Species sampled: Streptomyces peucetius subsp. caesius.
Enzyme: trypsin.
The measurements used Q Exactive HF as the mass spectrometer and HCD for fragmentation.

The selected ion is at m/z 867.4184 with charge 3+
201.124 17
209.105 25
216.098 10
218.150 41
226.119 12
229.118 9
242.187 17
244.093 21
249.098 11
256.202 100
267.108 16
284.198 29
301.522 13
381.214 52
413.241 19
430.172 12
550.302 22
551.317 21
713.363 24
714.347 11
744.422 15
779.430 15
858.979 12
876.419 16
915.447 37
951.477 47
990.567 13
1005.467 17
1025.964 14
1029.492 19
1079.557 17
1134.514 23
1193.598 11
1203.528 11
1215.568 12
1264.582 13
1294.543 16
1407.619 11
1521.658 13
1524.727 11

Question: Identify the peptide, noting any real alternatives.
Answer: (cam)-LLEHYYEEC(cam)LNKGDLDAVYAK
Estimated probability: 85%
Could also be: other (15%)

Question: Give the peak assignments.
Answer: 218.150 is y2, 381.214 is y3, 551.317 is y5, 779.430 is y7, 951.477 is y9, 1079.557 is y10, 1193.598 is y11, 1025.964 is y17++, 1215.568 is y20++, 284.198 is b2, 413.241 is b3, 550.302 is b4, 713.363 is b5, 876.419 is b6, 1005.467 is b7, 1134.514 is b8, 1294.543 is b9, 1407.619 is b10, 1521.658 is b11, 201.124 is y2-NH3, 256.202 is a2, 229.118 is internal-DL, 249.098 is internal-EH-H2O, 267.108 is internal-EH, 430.172 is internal-EHY

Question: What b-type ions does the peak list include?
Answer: b2, b3, b4, b5, b6, b7, b8, b9, b10 and b11.